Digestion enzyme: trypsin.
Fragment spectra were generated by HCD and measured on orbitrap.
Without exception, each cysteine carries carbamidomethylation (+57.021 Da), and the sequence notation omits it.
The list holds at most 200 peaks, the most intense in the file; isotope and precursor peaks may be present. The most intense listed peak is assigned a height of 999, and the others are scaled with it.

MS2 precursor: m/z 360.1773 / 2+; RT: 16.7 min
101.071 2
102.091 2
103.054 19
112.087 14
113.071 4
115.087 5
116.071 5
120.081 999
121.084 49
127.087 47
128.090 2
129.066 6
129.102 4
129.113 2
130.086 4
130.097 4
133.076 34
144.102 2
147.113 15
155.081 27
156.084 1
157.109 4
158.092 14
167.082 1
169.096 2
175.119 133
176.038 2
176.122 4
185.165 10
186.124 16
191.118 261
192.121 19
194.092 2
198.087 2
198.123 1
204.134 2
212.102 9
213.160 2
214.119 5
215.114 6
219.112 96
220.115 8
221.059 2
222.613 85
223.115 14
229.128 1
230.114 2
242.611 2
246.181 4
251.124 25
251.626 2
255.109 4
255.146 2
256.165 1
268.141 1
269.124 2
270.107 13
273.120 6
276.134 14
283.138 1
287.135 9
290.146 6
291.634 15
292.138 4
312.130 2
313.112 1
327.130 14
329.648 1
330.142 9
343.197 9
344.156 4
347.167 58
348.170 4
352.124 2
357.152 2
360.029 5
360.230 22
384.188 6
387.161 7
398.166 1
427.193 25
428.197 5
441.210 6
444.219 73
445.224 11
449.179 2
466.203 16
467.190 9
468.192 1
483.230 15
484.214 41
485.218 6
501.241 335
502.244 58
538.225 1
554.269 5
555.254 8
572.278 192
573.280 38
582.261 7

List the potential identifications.
1. FAGPGDR 0.98

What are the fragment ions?
y(1) 175.12; y(2) 290.15; y(3) 347.17; y(4) 444.22; y(4)++ 222.61; y(5) 501.24; y(5)++ 251.12; y(6) 572.28; b(2) 219.11; b(3) 276.13; y(1)-H2O 157.11; y(1)-NH3 158.09; y(2)-NH3 273.12; y(3)-NH3 330.14; y(4)-NH3 427.19; y(5)-H2O 483.23; y(5)-NH3 484.21; y(5)-NH3++ 242.61; y(6)-H2O 554.27; y(6)-NH3 555.25; a(2) 191.12; internal-AG-CO 101.07; internal-GP-CO 127.09; internal-AG 129.07; internal-GP 155.08; internal-GPG 212.10; internal-PGD 270.11; internal-AGPG 283.14; internal-GPGD 327.13; immonium R-NH3 112.09; immonium F 120.08; immonium R 129.11; immonium F M+1 121.08; internal-GP-CO M+1 128.09; internal-GP M+1 156.08; y(1) M+1 176.12; a(2) M+1 192.12; b(2) M+1 220.12; y(4)++ M+1 223.12; y(5)++ M+1 251.63; y(3) M+1 348.17; y(4)-NH3 M+1 428.20; y(4) M+1 445.22; y(5)-NH3 M+1 485.22; y(5) M+1 502.24; y(6) M+1 573.28

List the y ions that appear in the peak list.
y1, y2, y3, y4, y5 and y6.

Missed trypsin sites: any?
There are none.

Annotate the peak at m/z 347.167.
The ion y(3) gives the peak at m/z 347.167; it corresponds to the last 3 residues (GDR), charge 1+.

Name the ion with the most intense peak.
m/z 120.081 is due to immonium F, that is, the immonium ion of phenylalanine.